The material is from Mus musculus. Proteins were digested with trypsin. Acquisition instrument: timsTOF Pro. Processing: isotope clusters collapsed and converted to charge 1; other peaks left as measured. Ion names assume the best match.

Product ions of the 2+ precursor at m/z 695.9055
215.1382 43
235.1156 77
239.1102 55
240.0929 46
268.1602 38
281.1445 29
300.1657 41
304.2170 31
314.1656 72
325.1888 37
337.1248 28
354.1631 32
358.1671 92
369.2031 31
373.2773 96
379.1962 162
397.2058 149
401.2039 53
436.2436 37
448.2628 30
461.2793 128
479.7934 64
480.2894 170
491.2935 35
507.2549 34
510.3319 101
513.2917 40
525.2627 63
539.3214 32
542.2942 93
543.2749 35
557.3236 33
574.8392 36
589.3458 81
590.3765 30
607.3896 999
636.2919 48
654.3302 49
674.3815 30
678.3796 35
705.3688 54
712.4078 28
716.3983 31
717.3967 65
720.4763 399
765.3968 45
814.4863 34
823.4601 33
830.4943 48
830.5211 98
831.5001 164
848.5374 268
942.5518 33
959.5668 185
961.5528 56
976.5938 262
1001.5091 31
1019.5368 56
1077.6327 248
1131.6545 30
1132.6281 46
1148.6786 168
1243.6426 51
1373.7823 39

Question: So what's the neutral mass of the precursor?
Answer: Taking the proton mass 1.00728 off the m/z and then multiplying by 2 gives 1389.796 Da.

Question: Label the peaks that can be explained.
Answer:
ion	m/z
y3	373.28
y4	510.33
y5	607.39
y6	720.48
y7	848.54
y8	976.59
y9	1077.63
y9^2+	539.32
y10	1148.68
y10^2+	574.84
b3	314.17
b5	543.27
y5-NH3	590.38
y7-NH3	831.50
y8-NH3	959.57
y8-NH3^2+	480.29
y10-NH3	1131.65
b4-H2O	397.21
b5-H2O	525.26
b9-NH3	1001.51
a2	215.14
internal PH	235.12
internal TQQ	358.17

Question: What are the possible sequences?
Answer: {"ELATQQLPHLLK": "very strong, 99%"}